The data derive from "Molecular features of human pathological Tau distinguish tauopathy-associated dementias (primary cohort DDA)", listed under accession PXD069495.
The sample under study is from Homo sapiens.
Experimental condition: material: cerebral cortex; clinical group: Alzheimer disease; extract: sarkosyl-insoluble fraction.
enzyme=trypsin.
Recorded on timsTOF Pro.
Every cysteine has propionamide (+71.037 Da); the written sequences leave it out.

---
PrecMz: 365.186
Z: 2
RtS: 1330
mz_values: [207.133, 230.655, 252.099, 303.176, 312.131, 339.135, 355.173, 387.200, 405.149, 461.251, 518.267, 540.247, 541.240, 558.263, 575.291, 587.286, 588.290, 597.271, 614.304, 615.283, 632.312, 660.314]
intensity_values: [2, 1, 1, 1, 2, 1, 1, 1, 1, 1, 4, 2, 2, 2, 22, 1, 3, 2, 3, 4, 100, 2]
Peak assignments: 303.176 -> y2 +QR | 461.251 -> y4 +GT | 518.267 -> y5 +G | 575.291 -> y6 +G | 632.312 -> y7 +G | 387.200 -> y3-NH3 | 558.263 -> y6-NH3 | 614.304 -> y7-H2O | 615.283 -> y7-NH3
Proposed sequence: PGGGGTQR
ID confidence: 0.99
Mods: none
Formula: C28H48N12O11
Matched intensity: 87%
Bonds covered: 5 of 7
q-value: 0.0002
Source protein: Methylglutaconyl-CoA hydratase, mitochondrial (AUH, Q13825)
Precursor neutral mass: 728.357 Da
Cleavage: one end was not made by the enzyme